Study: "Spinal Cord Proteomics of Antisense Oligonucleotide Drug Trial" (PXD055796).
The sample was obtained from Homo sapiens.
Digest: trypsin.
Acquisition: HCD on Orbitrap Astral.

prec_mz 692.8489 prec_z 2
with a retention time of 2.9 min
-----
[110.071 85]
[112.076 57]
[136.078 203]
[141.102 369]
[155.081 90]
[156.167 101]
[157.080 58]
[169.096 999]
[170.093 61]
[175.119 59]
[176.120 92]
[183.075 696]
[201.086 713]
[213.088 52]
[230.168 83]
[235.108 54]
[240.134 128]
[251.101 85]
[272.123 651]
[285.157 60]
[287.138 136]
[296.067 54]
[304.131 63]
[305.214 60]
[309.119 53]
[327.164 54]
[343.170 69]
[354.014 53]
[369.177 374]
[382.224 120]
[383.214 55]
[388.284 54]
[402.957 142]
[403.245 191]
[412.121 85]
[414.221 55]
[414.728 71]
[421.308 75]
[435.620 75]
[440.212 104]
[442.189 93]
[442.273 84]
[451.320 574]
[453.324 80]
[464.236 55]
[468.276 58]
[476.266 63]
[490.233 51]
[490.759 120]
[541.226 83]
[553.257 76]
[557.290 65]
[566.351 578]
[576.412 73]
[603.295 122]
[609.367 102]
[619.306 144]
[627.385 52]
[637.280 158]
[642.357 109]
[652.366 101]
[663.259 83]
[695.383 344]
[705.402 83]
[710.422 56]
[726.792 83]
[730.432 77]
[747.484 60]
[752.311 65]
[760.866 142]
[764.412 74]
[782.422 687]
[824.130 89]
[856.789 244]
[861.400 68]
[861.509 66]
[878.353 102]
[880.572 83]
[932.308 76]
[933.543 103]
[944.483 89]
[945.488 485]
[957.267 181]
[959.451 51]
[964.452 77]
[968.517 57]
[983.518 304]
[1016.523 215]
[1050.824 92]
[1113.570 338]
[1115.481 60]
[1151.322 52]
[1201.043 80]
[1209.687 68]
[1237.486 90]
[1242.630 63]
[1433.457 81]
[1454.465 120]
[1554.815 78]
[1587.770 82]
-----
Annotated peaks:
| m/z | ion |
|---|---|
| 136.08 | immonium Y |
| 141.10 | internal AP-28 |
| 169.10 | internal AP |
| 183.08 | b2-18 |
| 201.09 | b2 |
| 235.11 | internal AY |
| 240.13 | internal AAP |
| 251.10 | internal YS |
| 272.12 | b3 |
| 305.21 | intact tag |
| 369.18 | b4 |
| 440.21 | b5 |
| 451.32 | y1 |
| 464.24 | y5-18(2+) |
| 557.29 | y7(2+) |
| 566.35 | y2 |
| 663.26 | internal PAYSED |
| 695.38 | y3 |
| 764.41 | y4-18 |
| 782.42 | y4 |
| 945.49 | y5 |
| 1016.52 | y6 |
| 1113.57 | y7 |
Best candidate: [Acetyl]-SAAPAYSEDK[TMTpro] (prob. 99%)
Modifications: acetylation on the N-terminus and a TMTpro tag on K10; Molecular formula: C54[13C]7H94N12[15N]2O22; Mass error: -0.7 ppm; Share of listed intensity explained: 54%; Backbone bonds with an ion: 8 of 9; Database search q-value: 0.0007; Taxon: Homo sapiens; Neutral mass: 1383.683 Da